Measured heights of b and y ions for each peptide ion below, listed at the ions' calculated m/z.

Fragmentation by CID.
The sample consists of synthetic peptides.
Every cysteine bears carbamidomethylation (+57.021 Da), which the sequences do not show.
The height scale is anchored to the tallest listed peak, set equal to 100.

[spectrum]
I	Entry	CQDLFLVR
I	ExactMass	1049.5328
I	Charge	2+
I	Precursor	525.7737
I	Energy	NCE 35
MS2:
1. 175.1190[5] [y1]
2. 274.1874[8] [y2]
3. 289.0965[10] [b2]
4. 387.2714[20] [y3]
5. 404.1234[8] [b3]
6. 517.2075[100] [b4]
7. 534.3398[25] [y4]
8. 647.4239[15] [y5]
9. 664.2759[3] [b5]
10. 762.4509[40] [y6]
11. 777.3600[3] [b6]
12. 876.4284[4] [b7]
13. 890.5094[1] [y7]

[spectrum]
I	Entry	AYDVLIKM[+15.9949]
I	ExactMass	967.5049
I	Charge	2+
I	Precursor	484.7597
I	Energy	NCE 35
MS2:
1. 166.0532[51] [y1]
2. 235.1077[38] [b2]
3. 294.1482[42] [y2]
4. 350.1347[40] [b3]
5. 367.7095[2] [y6^2]
6. 402.2367[6] [b7^2]
7. 407.2323[58] [y3]
8. 449.2031[58] [b4]
9. 520.3163[75] [y4]
10. 562.2871[28] [b5]
11. 619.3848[34] [y5]
12. 675.3712[46] [b6]
13. 734.4117[100] [y6]
14. 803.4662[78] [b7]
15. 897.4750[3] [y7]

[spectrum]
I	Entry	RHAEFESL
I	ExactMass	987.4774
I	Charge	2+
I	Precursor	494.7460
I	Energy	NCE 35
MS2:
1. 219.1339[25] [y2]
2. 294.1673[10] [b2]
3. 321.1613[8] [b5^2]
4. 348.1765[5] [y3]
5. 365.2044[15] [b3]
6. 385.6826[27] [b6^2]
7. 429.1987[100] [b7^2]
8. 624.2875[3] [y5]
9. 641.3154[16] [b5]
10. 695.3246[3] [y6]
11. 770.3580[48] [b6]
12. 857.3900[9] [b7]

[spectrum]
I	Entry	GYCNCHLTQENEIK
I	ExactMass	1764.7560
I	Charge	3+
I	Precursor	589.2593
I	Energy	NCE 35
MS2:
1. 221.0921[5] [b2]
2. 260.1969[2] [y2]
3. 381.1227[5] [b3]
4. 495.1656[2] [b4]
5. 503.2824[3] [y4]
6. 556.2908[3] [y9^2]
7. 567.7264[2] [b9^2]
8. 632.3250[4] [y5]
9. 636.3061[6] [y10^2]
10. 693.3275[26] [y11^2]
11. 753.7905[6] [b12^2]
12. 760.3835[5] [y6]
13. 773.3428[100] [y12^2]
14. 810.3325[1] [b13^2]
15. 861.4312[2] [y7]

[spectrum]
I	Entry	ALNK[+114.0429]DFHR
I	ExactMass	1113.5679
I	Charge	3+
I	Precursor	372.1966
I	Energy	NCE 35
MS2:
1. 156.5926[14] [y2^2]
2. 175.1190[2] [y1]
3. 185.1284[8] [b2]
4. 230.1268[19] [y3^2]
5. 287.6403[1] [y4^2]
6. 312.1779[4] [y2]
7. 408.7092[8] [y5^2]
8. 459.2463[2] [y3]
9. 465.7307[100] [y6^2]
10. 522.2727[7] [y7^2]
11. 574.2732[2] [y4]
12. 656.3362[5] [b5]

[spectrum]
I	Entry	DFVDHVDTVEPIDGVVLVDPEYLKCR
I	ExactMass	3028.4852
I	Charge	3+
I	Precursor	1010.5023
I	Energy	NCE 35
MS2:
1. 335.1496[4] [y2]
2. 362.1711[1] [b3]
3. 370.1996[2] [y5^2]
4. 463.2446[9] [y3]
5. 465.2036[2] [b8^2]
6. 483.2473[86] [y7^2]
7. 514.7378[1] [b9^2]
8. 540.7607[4] [y8^2]
9. 576.3286[6] [y4]
10. 590.2950[5] [y9^2]
11. 614.2569[17] [b5]
12. 627.7855[3] [b11^2]
13. 646.8370[16] [y10^2]
14. 684.3275[3] [b12^2]
15. 696.3712[18] [y11^2]
16. 713.3253[34] [b6]
17. 739.3920[18] [y5]
18. 741.8410[6] [b13^2]
19. 770.3517[26] [b14^2]
20. 774.4161[19] [y13^2]
21. 819.8859[32] [b15^2]
22. 828.3522[18] [b7]
23. 831.9296[3] [y14^2]
24. 868.4346[12] [y6]
25. 869.4202[25] [b16^2]
26. 888.4717[2] [y15^2]
27. 925.9622[8] [b17^2]
28. 929.4000[8] [b8]
29. 936.9980[14] [y16^2]
30. 965.4873[100] [y7]
31. 975.4964[9] [b18^2]
32. 1001.5193[20] [y17^2]
33. 1028.4684[23] [b9]
34. 1033.0099[3] [b19^2]
35. 1051.0536[6] [y18^2]
36. 1080.5143[53] [y8]
37. 1081.5363[44] [b20^2]
38. 1101.5774[29] [y19^2]
39. 1146.0575[2] [b21^2]
40. 1157.5110[55] [b10]
41. 1159.0908[59] [y20^2]
42. 1179.5826[41] [y9]
43. 1208.6250[32] [y21^2]
44. 1227.5892[2] [b22^2]
45. 1277.1545[4] [y22^2]
46. 1284.1312[18] [b23^2]
47. 1292.6667[29] [y10]
48. 1334.6680[6] [y23^2]
49. 1367.6478[7] [b12]
50. 1384.2021[2] [y24^2]
51. 1391.7351[23] [y11]
52. 1482.6747[9] [b13]
53. 1490.8036[2] [y12]
54. 1539.6962[4] [b14]
55. 1547.8251[6] [y13]
56. 1638.7646[7] [b15]
57. 1737.8330[4] [b16]
58. 1850.9171[2] [b17]
59. 1872.9888[1] [y16]
60. 1949.9855[2] [b18]

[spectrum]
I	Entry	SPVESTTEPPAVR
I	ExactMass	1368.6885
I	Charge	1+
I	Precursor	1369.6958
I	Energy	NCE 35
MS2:
1. 442.2773[1] [y4]
2. 539.3300[100] [y5]
3. 668.3726[2] [y6]
4. 769.4203[2] [y7]
5. 831.3730[2] [b8]
6. 870.4680[2] [y8]
7. 957.5000[44] [y9]
8. 1086.5426[5] [y10]
9. 1096.5157[2] [b11]
10. 1185.6110[17] [y11]
11. 1195.5841[7] [b12]
12. 1282.6637[3] [y12]

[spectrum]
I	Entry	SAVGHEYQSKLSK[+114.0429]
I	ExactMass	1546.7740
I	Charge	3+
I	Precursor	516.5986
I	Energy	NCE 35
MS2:
1. 159.0764[11] [b2]
2. 174.5975[4] [y2^2]
3. 226.6162[2] [b5^2]
4. 231.1396[1] [y3^2]
5. 258.1448[9] [b3]
6. 261.1557[18] [y1]
7. 291.1375[2] [b6^2]
8. 295.1870[3] [y4^2]
9. 315.1663[3] [b4]
10. 338.7030[4] [y5^2]
11. 348.1878[11] [y2]
12. 372.6692[5] [b7^2]
13. 402.7323[3] [y6^2]
14. 436.6985[23] [b8^2]
15. 452.2252[7] [b5]
16. 461.2718[15] [y3]
17. 480.2145[15] [b9^2]
18. 484.2640[10] [y7^2]
19. 544.2620[9] [b10^2]
20. 548.7853[2] [y8^2]
21. 581.2678[7] [b6]
22. 589.3668[26] [y4]
23. 600.8040[18] [b11^2]
24. 617.3148[17] [y9^2]
25. 644.3200[25] [b12^2]
26. 645.8255[59] [y10^2]
27. 676.3988[33] [y5]
28. 695.3597[100] [y11^2]
29. 730.8782[5] [y12^2]
30. 744.3311[7] [b7]
31. 804.4574[4] [y6]
32. 872.3897[4] [b8]
33. 959.4218[3] [b9]
34. 967.5207[1] [y7]
35. 1096.5634[1] [y8]

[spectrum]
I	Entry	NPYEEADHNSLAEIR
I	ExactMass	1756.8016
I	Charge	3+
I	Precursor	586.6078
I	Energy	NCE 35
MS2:
1. 212.1030[5] [b2]
2. 288.2030[41] [y2]
3. 375.1663[8] [b3]
4. 417.2456[10] [y3]
5. 470.2540[19] [y8^2]
6. 478.6909[7] [b8^2]
7. 488.2827[53] [y4]
8. 504.2089[10] [b4]
9. 527.7675[10] [y9^2]
10. 535.7123[15] [b9^2]
11. 563.2860[20] [y10^2]
12. 579.2283[8] [b10^2]
13. 601.3668[17] [y5]
14. 627.8073[64] [y11^2]
15. 633.2515[5] [b5]
16. 635.7704[12] [b11^2]
17. 671.2889[8] [b12^2]
18. 688.3988[19] [y6]
19. 692.3286[83] [y12^2]
20. 704.2886[2] [b6]
21. 735.8102[20] [b13^2]
22. 773.8602[100] [y13^2]
23. 802.4418[14] [y7]
24. 819.3156[3] [b7]
25. 822.3867[10] [y14^2]
26. 1157.4495[3] [b10]